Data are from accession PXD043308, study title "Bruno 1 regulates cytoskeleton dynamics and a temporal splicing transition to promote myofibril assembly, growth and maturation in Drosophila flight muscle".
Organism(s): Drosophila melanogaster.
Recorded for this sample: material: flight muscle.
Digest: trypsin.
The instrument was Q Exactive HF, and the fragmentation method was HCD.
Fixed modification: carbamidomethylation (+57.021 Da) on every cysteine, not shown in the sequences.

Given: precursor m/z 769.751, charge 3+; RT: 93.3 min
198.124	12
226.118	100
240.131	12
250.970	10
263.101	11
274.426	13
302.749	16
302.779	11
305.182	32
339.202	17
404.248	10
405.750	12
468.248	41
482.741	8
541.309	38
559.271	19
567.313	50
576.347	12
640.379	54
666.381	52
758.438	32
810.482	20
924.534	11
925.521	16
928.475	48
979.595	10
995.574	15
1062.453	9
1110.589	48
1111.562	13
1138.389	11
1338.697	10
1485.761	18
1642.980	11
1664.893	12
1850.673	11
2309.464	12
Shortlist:
- GVPQIEVVFDIDANGIVHVSAK | good, 90%
Explained intensity: 51% | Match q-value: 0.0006 | Measured neutral mass: 2306.231 Da
Fragment assignments:
305.182  y3
339.202  int(PQI)
404.248  y4
405.750  y8^2
468.248  int(PQIE)
541.309  y5
567.313  int(PQIEV)
640.379  y6
666.381  int(PQIEVV)
810.482  y8
924.534  y9
995.574  y10
1110.589  y11
1338.697  y13
1485.761  y14